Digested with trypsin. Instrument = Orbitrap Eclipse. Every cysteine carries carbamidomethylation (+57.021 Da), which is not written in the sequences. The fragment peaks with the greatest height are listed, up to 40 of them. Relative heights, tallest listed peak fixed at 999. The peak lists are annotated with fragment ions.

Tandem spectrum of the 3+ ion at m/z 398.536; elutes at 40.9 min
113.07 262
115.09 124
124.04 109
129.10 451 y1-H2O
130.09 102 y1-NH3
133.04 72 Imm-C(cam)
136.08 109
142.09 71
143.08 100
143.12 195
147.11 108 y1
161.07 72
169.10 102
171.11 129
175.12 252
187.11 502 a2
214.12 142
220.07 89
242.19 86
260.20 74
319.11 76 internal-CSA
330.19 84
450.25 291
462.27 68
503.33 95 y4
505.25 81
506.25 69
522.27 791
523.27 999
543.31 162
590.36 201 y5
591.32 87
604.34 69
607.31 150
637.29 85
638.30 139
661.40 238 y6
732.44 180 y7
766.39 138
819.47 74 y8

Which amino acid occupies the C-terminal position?
K, that is, lysine.

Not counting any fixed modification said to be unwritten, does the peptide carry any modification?
No, nothing to report.

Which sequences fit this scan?
DVCSAASSLRK
Chance of being right: 0.98
Runners-up: none found